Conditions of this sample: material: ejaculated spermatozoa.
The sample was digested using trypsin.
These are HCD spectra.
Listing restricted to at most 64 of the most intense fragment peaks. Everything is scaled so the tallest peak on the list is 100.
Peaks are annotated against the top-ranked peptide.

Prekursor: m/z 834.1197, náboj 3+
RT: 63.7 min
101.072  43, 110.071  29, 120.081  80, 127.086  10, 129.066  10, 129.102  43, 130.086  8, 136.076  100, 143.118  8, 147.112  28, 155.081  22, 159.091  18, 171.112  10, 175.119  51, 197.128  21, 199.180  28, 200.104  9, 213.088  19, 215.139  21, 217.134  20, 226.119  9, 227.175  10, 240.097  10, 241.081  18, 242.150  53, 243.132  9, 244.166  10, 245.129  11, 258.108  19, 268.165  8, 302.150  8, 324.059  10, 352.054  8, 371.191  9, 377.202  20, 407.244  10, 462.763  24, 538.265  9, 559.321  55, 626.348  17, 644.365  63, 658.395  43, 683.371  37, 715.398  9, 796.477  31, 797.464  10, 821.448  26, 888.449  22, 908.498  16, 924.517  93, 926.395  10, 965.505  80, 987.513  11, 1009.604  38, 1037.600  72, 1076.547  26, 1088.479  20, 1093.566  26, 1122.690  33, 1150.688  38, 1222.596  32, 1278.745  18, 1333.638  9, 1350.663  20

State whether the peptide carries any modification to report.
The answer is yes: acetylation on the N-terminus.

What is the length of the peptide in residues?
Residues: 21.

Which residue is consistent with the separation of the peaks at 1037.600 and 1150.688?
Here the gap is 113.088, a match for leucine or isoleucine (L/I) with its residue mass of 113.084.

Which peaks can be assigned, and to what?
175.12,y1 +R
559.32,y5
658.40,y6 +V
821.45,y7 +Y
965.51,y9 +GS
1093.57,y10 +Q
1222.60,y11 +E
1350.66,y12 +Q
683.37,b5
924.52,b7 +LQ
462.76,b7++
1037.60,b8 +L
1150.69,b9 +L
1278.75,b10 +Q
1076.55,y10-NH3
1333.64,y12-NH3
1009.60,a8
1122.69,a9
199.18,internal-LL-CO
215.14,internal-EL-CO
227.18,internal-LL
240.10,internal-QE-H2O
242.15,internal-LQ
243.13,internal-EL
258.11,internal-QE
371.19,internal-ELQ
101.07,Q immonium
136.08,Y immonium

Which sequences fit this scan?
* (ac)-LLREELQLLQEQGSYVGEVVR | 99%

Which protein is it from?
26S proteasome regulatory subunit 8 (PSMC5, P62195), residues 58 to 78.